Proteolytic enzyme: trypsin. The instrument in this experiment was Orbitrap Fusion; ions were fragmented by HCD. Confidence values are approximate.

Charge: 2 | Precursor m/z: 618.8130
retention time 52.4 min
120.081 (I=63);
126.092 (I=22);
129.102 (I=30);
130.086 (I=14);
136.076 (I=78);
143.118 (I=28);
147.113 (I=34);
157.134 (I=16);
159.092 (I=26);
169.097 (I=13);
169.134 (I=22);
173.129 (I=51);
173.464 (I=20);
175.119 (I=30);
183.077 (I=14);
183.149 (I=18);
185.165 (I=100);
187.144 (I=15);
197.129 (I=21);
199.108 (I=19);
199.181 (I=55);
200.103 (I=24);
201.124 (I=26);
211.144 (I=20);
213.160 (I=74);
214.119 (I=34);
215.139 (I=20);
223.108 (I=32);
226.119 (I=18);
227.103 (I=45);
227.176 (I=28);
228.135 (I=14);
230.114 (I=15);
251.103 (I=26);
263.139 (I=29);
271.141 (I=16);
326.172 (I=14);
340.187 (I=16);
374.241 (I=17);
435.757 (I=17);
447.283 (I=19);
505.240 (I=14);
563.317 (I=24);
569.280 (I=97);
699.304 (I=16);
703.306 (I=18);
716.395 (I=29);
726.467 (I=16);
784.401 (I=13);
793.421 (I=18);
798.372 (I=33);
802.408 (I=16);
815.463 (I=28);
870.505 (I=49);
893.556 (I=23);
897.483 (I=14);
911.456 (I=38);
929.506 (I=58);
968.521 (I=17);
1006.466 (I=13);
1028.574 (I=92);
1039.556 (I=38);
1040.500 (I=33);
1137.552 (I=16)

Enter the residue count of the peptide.
Residue count: 10.

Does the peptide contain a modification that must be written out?
The answer is no.

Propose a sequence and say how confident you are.
  VPEIVEEYMK (firm)

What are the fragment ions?
129.102 y1-H2O, 130.086 y1-NH3, 136.076 Y immonium, 147.113 y1, 169.134 a2, 197.129 b2, 326.172 b3, 340.187 internal-PEI, 569.280 y9++, 699.304 y5, 798.372 y6, 911.456 y7, 1040.500 y8, 1137.552 y9

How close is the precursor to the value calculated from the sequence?
Taking 618.8127 as the calculated m/z, the error equals +0.5 ppm.

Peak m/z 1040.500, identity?
m/z 1040.500 is assigned as y8, that is, the last 8 residues (EIVEEYMK), charge 1+.